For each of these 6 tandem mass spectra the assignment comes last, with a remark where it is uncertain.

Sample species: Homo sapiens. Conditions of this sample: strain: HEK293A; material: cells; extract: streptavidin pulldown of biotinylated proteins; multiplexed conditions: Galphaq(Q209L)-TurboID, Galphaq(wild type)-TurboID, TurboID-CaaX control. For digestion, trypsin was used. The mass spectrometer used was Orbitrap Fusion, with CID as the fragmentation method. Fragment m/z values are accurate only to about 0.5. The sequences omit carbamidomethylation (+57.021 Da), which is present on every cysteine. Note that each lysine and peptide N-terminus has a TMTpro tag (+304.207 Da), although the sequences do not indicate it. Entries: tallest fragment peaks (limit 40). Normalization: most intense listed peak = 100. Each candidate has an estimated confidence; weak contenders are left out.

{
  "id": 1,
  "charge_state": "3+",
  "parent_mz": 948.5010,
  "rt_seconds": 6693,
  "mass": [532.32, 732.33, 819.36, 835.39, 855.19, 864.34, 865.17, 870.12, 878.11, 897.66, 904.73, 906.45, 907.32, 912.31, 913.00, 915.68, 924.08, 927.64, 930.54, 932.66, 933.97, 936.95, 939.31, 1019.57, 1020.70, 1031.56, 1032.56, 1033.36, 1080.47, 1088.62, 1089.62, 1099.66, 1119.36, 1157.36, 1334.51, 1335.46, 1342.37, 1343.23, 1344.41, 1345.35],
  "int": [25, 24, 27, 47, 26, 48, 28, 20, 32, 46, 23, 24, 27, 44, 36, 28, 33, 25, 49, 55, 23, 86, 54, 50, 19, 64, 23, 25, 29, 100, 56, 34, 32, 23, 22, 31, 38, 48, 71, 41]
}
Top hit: AGVLSSLSPVNSSNHGPVSTGSLTNR as its M+1 isotope [likely] or AGVLSSLSPVNSSN[+0.9840]HGPVSTGSLTNR [long shot] or AGVLSSLSPVN[+0.9840]SSNHGPVSTGSLTNR [long shot]
What each peak is under the best match: 532.32 b3 | 732.33 b5 | 819.36 b6 | 835.39 y8 | 864.34 y17++ | 878.11 b15++ | 897.66 b16-H2O++ | 906.45 b16++ | 912.31 y18++ | 932.66 b7 | 1019.57 b8 | 1020.70 b8 isotope | 1031.56 y10 | 1032.56 y10 isotope | 1088.62 y11 | 1089.62 y11 isotope | 1099.66 y22++ | 1334.51 b25++

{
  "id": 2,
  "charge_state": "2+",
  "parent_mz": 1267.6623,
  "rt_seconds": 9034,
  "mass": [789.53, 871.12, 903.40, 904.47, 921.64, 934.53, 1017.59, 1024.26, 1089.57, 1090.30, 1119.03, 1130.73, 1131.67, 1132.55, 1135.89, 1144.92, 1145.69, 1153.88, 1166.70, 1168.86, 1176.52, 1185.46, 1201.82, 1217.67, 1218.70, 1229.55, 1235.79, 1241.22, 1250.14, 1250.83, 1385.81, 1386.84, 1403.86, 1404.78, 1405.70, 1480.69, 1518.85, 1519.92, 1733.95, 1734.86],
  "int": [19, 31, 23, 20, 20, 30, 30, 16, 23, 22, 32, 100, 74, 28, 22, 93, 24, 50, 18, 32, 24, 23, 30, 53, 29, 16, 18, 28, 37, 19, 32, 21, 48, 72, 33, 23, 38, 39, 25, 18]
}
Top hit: NVTGLDLLSSVDGGTSDEIQPL [very likely]
What each peak is: 789.53 b5 | 1017.59 b7 | 1130.73 b8 | 1217.67 b9 | 1218.70 b9 isotope | 1385.81 b11-H2O | 1403.86 b11 | 1404.78 y14 | 1405.70 y14 isotope | 1518.85 b12 | 1519.92 b12 isotope | 1733.95 b15 | 1734.86 b15 isotope

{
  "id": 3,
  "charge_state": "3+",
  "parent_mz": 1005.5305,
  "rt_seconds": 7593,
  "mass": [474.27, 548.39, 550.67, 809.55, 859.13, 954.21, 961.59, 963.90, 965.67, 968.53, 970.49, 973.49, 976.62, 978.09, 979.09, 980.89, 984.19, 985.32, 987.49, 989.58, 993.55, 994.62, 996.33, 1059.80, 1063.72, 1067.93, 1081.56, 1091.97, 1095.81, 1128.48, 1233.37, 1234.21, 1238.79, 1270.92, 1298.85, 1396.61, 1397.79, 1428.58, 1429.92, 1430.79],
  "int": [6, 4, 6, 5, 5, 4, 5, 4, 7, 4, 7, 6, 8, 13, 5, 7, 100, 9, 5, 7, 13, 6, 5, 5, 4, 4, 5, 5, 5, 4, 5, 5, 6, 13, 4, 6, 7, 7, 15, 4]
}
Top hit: VQAERPDTM[+15.9949]LGVVCGALHVADVSLR as its M+1 isotope [likely] or VQ[+0.9840]AERPDTM[+15.9949]LGVVCGALHVADVSLR [long shot]
The extra dalton could be deamidation or an isotope peak.
What each peak is under the best match: 474.27 y4 | 809.55 b12++ | 859.13 b13++ | 968.53 b6-NH3 | 1270.92 b21++ | 1396.61 y13

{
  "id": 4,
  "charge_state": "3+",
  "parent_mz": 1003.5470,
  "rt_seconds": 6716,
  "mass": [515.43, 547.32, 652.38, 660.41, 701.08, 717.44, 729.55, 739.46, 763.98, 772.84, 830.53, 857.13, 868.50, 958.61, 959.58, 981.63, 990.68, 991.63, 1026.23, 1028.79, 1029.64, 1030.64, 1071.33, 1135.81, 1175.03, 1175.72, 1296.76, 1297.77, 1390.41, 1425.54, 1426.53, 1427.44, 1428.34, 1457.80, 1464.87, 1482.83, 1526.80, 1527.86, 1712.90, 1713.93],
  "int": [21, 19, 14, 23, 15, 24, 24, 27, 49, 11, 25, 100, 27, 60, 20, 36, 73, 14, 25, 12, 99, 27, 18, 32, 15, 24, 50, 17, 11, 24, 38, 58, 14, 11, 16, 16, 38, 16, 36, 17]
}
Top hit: GGQIGLQAPGLSVS[-18.0106]GPQGHLESGSGK [likely] or GGQIGLQAPGLS[-18.0106]VSGPQGHLESGSGK [long shot]
These differ only in where the modification sits.
What each peak is under the best match: 515.43 b8++ | 547.32 b3 | 652.38 y4 | 660.41 b4 | 701.08 y11++ | 717.44 b5 | 729.55 y12++ | 739.46 y5 | 763.98 y13++ | 830.53 b6 | 857.13 y15++ | 868.50 y6 | 958.61 b7 | 959.58 b7 isotope | 981.63 y7 | 990.68 y18++ | 1026.23 y19++ | 1029.64 b8 | 1030.64 b8 isotope | 1071.33 b20++ | 1135.81 b21++ | 1175.03 y22++ | 1175.72 y9 | 1296.76 b11 | 1297.77 b11 isotope | 1457.80 y12 | 1464.87 b13-H2O | 1482.83 b13 | 1526.80 y13 | 1527.86 y13 isotope | 1712.90 y15 | 1713.93 y15 isotope

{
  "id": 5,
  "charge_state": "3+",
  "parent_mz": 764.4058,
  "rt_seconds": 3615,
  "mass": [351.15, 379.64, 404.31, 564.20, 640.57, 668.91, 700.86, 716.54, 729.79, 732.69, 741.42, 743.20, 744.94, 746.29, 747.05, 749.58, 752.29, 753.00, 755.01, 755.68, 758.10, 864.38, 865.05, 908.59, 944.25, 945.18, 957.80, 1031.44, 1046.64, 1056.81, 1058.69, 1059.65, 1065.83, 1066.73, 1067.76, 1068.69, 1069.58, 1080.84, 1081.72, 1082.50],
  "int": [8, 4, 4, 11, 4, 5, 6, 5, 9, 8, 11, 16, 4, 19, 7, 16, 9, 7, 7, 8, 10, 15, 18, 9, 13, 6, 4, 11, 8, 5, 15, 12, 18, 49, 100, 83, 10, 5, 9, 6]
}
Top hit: VTPRPQQTSASSPSSVNSR as its M+1 isotope [long shot]
What each peak is: 404.31 b1 | 729.79 b11++ | 741.42 b4-NH3 | 746.29 y7 | 865.05 b14++ | 908.59 b15++ | 944.25 y18++ | 1058.69 b18++

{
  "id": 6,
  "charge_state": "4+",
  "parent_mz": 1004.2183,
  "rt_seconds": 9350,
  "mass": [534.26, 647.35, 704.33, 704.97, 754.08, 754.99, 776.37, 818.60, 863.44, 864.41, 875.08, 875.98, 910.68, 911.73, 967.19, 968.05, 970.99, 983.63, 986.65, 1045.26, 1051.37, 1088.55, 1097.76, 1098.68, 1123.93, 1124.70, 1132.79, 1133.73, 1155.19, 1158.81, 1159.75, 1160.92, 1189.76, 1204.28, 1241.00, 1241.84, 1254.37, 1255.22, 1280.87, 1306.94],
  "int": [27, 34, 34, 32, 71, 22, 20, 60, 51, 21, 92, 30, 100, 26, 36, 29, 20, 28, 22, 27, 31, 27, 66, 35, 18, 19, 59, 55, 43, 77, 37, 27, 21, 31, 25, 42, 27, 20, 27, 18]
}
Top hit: QLTQDDDTDAVEIAIDNTAFMDEFFSEIEETR as its M+1 isotope [toss-up] or QLTQDDDTDAVEIAIDN[+0.9840]TAFMDEFFSEIEETR [long shot]
The extra dalton could be deamidation or an isotope peak.
What each peak is under the best match: 534.26 y4 | 647.35 y5 | 776.37 y6 | 863.44 y7 | 864.41 y7 isotope | 983.63 y16++ | 1088.55 y18-H2O++ | 1097.76 y18++ | 1158.81 b19-H2O++ | 1189.76 y20++ | 1241.00 b20++ | 1254.37 y21++ | 1306.94 b21++